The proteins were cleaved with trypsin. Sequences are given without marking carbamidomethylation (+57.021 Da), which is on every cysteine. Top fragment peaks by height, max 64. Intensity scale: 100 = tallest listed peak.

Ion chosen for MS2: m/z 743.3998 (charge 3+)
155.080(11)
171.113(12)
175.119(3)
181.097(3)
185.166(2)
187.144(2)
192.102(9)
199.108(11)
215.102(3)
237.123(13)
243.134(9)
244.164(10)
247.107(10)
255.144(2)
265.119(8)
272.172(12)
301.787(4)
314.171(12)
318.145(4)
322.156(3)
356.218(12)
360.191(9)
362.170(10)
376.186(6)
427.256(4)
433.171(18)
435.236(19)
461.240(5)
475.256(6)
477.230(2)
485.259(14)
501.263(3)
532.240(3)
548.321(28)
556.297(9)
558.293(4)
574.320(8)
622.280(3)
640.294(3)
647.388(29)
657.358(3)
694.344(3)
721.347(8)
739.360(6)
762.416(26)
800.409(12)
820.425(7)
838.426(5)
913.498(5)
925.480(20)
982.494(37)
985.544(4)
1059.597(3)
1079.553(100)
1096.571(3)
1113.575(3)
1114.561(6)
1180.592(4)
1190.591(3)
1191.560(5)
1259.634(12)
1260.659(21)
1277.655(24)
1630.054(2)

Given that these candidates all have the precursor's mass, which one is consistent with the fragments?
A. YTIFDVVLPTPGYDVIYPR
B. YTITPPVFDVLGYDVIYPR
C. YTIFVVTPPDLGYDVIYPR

Candidate A.

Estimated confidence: very likely
Peak annotations: 155.080 is internal-PG, 171.113 is internal-PT-CO, 175.119 is y1+, 181.097 is internal-PT-H2O, 199.108 is internal-PT, 215.102 is internal-DV, 237.123 is a2+, 247.107 is b2-H2O+, 255.144 is y2-NH3+, 265.119 is b2+, 272.172 is y2+, 314.171 is internal-DVV, 318.145 is internal-PGY, 360.191 is b3-H2O+, 362.170 is internal-FDV, 376.186 is internal-IFD, 427.256 is internal-DVVL, 433.171 is internal-PGYD, 435.236 is y3+, 461.240 is internal-FDVV, 475.256 is internal-IFDV, 532.240 is internal-PGYDV, 548.321 is y4+, 622.280 is b5-H2O+, 640.294 is b5+, 647.388 is y5+, 721.347 is b6-H2O+, 739.360 is b6+, 762.416 is y6+, 820.425 is b7-H2O+, 838.426 is b7+, 925.480 is y7+, 982.494 is y8+, 1079.553 is y9+, 1180.592 is y10+, 1259.634 is y11-H2O+, 1277.655 is y11+